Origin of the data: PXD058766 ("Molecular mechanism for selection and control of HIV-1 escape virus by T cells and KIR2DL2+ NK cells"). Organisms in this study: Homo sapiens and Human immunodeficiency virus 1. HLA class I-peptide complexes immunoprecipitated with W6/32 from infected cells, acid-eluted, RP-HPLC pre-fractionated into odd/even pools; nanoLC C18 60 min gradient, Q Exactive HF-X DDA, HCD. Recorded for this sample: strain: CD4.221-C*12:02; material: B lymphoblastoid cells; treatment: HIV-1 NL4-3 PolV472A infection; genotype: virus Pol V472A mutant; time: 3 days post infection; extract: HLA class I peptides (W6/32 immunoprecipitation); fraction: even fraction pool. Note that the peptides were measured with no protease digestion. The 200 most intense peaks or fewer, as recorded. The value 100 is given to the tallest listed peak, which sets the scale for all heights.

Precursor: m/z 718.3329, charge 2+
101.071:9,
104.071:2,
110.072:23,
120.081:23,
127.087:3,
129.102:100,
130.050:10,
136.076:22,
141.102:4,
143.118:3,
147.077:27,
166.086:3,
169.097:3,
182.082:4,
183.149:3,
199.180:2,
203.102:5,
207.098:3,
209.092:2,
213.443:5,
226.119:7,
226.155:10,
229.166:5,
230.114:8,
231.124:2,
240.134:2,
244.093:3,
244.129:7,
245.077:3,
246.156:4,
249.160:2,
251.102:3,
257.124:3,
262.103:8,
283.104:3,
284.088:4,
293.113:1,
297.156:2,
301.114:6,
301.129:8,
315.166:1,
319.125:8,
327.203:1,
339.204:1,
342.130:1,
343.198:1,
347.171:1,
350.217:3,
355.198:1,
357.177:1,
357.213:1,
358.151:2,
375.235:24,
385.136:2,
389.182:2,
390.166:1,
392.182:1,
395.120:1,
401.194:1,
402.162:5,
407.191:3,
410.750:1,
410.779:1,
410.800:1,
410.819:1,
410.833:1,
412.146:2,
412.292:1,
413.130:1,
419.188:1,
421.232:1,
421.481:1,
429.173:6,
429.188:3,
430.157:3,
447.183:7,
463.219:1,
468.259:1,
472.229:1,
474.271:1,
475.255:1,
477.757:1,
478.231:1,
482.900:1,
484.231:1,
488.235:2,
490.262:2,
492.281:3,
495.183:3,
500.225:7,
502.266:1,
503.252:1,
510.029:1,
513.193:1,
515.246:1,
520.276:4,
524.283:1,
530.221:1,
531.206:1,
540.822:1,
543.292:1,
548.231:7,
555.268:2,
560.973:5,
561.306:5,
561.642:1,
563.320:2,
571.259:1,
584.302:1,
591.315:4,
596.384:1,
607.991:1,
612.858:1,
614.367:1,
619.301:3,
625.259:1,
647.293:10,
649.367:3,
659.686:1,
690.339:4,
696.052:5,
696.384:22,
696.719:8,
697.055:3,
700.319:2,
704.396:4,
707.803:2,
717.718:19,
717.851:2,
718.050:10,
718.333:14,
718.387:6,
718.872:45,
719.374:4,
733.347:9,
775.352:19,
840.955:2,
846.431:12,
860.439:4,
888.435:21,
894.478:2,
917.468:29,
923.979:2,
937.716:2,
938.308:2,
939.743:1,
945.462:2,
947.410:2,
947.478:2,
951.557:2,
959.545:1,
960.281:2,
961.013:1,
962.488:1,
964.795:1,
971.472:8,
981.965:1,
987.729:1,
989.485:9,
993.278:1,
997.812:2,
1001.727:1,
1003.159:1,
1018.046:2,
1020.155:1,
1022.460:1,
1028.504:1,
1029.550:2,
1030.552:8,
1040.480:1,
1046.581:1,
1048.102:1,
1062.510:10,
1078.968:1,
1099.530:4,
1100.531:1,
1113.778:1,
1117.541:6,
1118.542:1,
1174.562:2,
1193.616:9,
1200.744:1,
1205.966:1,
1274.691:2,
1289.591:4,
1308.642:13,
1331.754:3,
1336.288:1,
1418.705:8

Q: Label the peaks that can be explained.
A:
- 147.077: y1 +Q
- 262.103: y2 +D
- 319.125: y3 +G
- 447.183: y4 +Q
- 548.231: y5 +T
- 301.129: b2 +YH
- 358.151: b3 +G
- 429.188: b4 +A
- 500.225: b5 +A
- 647.293: b6 +F
- 775.352: b7 +Q
- 888.435: b8 +L
- 989.485: b9 +T
- 1117.541: b10 +Q
- 1174.562: b11 +G
- 1289.591: b12 +D
- 130.050: y1-NH3
- 244.093: y2-H2O
- 245.077: y2-NH3
- 301.114: y3-H2O
- 429.173: y4-H2O
- 430.157: y4-NH3
- 530.221: y5-H2O
- 531.206: y5-NH3
- 971.472: b9-H2O
- 1099.530: b10-H2O
- 401.194: a4
- 472.229: a5
- 860.439: a8
- 718.333: p(2+)
- 343.198: internal QLT
- 347.171: internal AFQ
- 402.162: internal TQGD
- 101.071: imm. Q
- 110.072: imm. H
- 120.081: imm. F
- 136.076: imm. Y
- 1100.531: b10-H2O 13C
- 1118.542: b10 13C

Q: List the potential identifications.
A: YHGAAFQLTQGDQ (almost certain)
Probably mixed in: KDYIALNEDLRS [z=2] - b2 244.129, y3 375.235, b3 407.191, y4 490.262, b4 520.276, b5 591.315, y5 619.301, b6 704.396, y6 733.347, y7 846.431, y8 917.468, b8 947.478, y9 1030.552, b9 1062.510, y10 1193.616, y11 1308.642